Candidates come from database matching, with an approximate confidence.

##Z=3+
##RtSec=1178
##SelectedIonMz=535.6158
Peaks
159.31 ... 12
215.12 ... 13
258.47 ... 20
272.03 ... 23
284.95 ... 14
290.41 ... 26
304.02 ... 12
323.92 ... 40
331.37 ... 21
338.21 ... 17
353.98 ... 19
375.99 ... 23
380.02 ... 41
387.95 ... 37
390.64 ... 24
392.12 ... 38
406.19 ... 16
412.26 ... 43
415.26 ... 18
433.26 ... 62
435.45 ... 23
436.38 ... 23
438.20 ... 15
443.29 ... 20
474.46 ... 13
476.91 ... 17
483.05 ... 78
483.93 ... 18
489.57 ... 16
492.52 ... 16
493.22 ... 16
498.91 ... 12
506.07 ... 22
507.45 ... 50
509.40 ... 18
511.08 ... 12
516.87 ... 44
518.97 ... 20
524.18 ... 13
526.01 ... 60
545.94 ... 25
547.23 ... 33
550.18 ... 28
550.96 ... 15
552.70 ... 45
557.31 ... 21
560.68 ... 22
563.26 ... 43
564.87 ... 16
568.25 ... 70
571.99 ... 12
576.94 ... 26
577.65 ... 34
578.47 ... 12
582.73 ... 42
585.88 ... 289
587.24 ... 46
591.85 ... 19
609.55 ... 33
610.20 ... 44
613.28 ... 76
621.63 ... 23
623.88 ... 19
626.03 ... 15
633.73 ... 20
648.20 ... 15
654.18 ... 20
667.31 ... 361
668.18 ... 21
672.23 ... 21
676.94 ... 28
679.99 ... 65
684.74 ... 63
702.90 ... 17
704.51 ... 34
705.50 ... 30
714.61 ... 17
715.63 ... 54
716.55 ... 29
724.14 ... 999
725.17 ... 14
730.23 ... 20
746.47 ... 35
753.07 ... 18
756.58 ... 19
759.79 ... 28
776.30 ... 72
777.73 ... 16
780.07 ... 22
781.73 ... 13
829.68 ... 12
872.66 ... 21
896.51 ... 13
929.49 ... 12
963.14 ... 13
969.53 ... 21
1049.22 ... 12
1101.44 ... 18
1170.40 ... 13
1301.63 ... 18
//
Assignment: SALYAHSVNDTVTVK (confidence 99%)
Modified residues: none
Molecular formula: C70H113N19O24
Calculated mass: 1603.8206 Da
Mass error: +3.1 ppm
Backbone bonds with an ion: 5 of 14
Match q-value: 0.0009
Organism: Lactiplantibacillus plantarum
Measured neutral mass: 1603.826 Da
Peak identities:
- y(5), 547.23
- y(7), 776.30
- y(11)²⁺, 585.88
- y(12)²⁺, 667.31
- y(13)²⁺, 724.14
- b(3), 272.03

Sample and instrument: This sample is of Lactiplantibacillus plantarum WCFS1 origin. Culture supernatant proteins TCA-precipitated, SDS-PAGE, five gel slices per sample, in-gel trypsin digestion, C18 cleanup, nanoLC (EASY-nLC) on LTQ Orbitrap XL, label-free quantitation. The sample: strain: WCFS1; material: culture supernatant proteins; medium: chemically defined medium; extract: TCA precipitation, SDS-PAGE gel slices; genotype: lgt deletion mutant; fraction: gel slice 5. The proteins were cleaved with trypsin. The fragments were produced by CID. MS2 resolution: low (0.5 m/z tolerance).